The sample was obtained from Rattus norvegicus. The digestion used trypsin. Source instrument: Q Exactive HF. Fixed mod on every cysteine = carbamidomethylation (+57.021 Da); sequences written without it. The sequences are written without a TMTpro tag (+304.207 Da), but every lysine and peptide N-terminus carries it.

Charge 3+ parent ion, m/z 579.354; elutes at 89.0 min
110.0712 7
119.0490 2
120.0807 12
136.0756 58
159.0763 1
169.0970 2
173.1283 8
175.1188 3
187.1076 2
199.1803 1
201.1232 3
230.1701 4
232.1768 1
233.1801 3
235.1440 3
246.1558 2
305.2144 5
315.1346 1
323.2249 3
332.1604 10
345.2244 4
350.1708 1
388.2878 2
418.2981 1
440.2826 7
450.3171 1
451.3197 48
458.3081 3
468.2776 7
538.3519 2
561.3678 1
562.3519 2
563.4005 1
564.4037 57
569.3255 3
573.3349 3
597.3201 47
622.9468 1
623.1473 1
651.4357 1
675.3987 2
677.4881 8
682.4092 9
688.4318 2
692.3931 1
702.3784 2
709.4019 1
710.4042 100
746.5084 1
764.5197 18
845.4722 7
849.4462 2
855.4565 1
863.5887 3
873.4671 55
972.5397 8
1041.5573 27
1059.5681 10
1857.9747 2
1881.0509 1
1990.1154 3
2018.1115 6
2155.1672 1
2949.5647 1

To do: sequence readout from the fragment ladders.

The neutral mass calculated from the precursor m/z 579.354 and charge 3+ is 1735.040 Da.

y ladder from the C-terminus, baseline water + proton = 19.018:
y1 451.3197: +432.3019 = K(+304.21)
y2 564.4037: +113.0840 = L/I
y3 677.4881: +113.0844 = L/I
y4 764.5197: +87.0316 = S
y5 863.5887: +99.0690 = V
Last y ion to MH+: 872.46 = a gap, left open

b series, N-terminal end first, starting from the mass of a proton (1.007):
b1 468.2776: +467.2703 = Y with the terminal +304.21
b2 597.3201: +129.0425 = E
b3 710.4042: +113.0841 = L/I
b4 873.4671: +163.0629 = Y
b5 972.5397: +99.0726 = V
b6 1059.5681: +87.0284 = S
The whole peptide (MH+ - H2O) lies 658.47 above the last b ion, matching a gap, left open

Peptide match YEIYVSILK; calc. mass 1735.042 Da. The masses do not tell L from I, so that choice is not read from the ladders.

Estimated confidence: 99%
Marked peaks:
136.08	imm(Y)
169.10	internal VS-H2O
173.13	internal SI-CO
187.11	internal VS
201.12	internal SI
305.21	whole tag
332.16	internal YVS-H2O
350.17	internal YVS
440.28	a1
451.32	y1
468.28	b1
561.37	y7-H2O^2
564.40	y2
569.33	a2
597.32	b2
677.49	y3
682.41	a3
692.39	b3-H2O
710.40	b3
746.51	y4-H2O
764.52	y4
845.47	a4
855.46	b4-H2O
863.59	y5
873.47	b4
972.54	b5
1041.56	b6-H2O
1059.57	b6